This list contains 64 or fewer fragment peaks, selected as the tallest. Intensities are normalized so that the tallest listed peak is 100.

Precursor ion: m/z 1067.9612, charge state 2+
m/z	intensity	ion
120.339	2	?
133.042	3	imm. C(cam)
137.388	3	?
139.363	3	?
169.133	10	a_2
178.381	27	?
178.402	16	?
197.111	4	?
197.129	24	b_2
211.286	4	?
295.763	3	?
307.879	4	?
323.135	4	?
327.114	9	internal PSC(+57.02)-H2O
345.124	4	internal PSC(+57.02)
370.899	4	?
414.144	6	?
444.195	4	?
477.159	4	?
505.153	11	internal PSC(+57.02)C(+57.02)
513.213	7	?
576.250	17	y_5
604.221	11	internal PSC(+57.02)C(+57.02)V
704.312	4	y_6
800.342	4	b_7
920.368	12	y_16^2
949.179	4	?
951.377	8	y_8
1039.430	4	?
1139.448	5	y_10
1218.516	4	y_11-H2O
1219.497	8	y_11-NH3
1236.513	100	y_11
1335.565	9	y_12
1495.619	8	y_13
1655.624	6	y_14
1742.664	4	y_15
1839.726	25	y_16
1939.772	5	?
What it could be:
1. VPVPSC(+57.02)C(+57.02)VPTSSC(+57.02)QPSC(+57.02)GR (prob. 0.99)
Bond coverage: 11 of 18 | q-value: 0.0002 | Species: Homo sapiens | Measured neutral mass: 2133.908 Da | Residues whose order the peaks leave open: V1-P2, T10-S11, S12-C13, P15-R19

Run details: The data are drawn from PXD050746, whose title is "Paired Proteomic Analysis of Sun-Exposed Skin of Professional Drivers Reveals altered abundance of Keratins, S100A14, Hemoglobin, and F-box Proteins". Sample from Homo sapiens. Sample conditions: material: facial skin (microdermabrasion sample). Protein cleavage by trypsin. MS instrument: Orbitrap Fusion Lumos | fragmentation: HCD.